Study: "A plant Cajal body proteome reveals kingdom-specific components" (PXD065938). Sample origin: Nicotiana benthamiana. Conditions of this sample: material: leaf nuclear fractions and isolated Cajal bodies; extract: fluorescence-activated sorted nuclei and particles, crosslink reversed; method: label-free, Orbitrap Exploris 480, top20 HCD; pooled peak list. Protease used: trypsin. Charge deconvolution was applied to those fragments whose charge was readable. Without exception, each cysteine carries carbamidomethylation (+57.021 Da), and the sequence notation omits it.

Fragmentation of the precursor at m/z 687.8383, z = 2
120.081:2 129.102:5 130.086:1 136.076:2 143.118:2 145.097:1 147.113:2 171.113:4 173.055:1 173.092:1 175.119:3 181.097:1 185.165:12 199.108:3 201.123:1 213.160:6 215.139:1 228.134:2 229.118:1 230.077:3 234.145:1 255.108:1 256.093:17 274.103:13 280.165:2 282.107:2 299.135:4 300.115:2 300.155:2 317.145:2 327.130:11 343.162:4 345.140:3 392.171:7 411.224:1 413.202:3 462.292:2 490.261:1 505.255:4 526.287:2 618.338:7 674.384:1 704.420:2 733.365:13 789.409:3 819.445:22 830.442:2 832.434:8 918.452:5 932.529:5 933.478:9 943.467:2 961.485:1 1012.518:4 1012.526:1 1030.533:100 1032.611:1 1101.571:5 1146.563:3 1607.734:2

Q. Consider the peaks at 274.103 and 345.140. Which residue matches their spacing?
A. Spacing 71.037 -> alanine (A), residue mass 71.037.

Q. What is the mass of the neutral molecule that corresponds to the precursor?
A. Taking the proton mass 1.00728 off the m/z and then multiplying by 2 gives 1373.662 Da.

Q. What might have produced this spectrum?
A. GDTAPTVDLIGCR, 99%

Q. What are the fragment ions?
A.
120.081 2 unassigned
129.102 5 unassigned
130.086 1 unassigned
136.076 2 unassigned
143.118 2 internal-IG-CO
145.097 1 internal-TA-CO
147.113 2 unassigned
171.113 4 internal-IG
173.055 1 b2
173.092 1 internal-TA
175.119 3 y1
181.097 1 internal-PT-H2O
185.165 12 unassigned
199.108 3 internal-PT
201.123 1 internal-TV
213.160 6 unassigned
215.139 1 unassigned
228.134 2 unassigned
229.118 1 internal-DL
230.077 3 unassigned
234.145 1 unassigned
255.108 1 unassigned
256.093 17 b3-H2O
274.103 13 b3
280.165 2 unassigned
282.107 2 unassigned
299.135 4 unassigned
300.115 2 unassigned
300.155 2 unassigned
317.145 2 a4
327.130 11 b4-H2O
343.162 4 unassigned
345.140 3 b4
392.171 7 y3
411.224 1 unassigned
413.202 3 internal-PTVD
462.292 2 unassigned
490.261 1 unassigned
505.255 4 y4
526.287 2 internal-PTVDL
618.338 7 y5
674.384 1 unassigned
704.420 2 unassigned
733.365 13 y6
789.409 3 unassigned
819.445 22 unassigned
830.442 2 unassigned
832.434 8 y7
918.452 5 unassigned
932.529 5 unassigned
933.478 9 y8
943.467 2 unassigned
961.485 1 unassigned
1012.518 4 unassigned
1012.526 1 y9-H2O
1030.533 100 y9
1032.611 1 unassigned
1101.571 5 y10
1146.563 3 unassigned
1607.734 2 unassigned

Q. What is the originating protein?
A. Sister chromatid cohesion protein PDS5 homolog B isoform X1 (LOC104231552, A0A1U7WZM7, Nicotiana sylvestris), residues 1353 to 1365 (not unique: other genes encoding it, 1).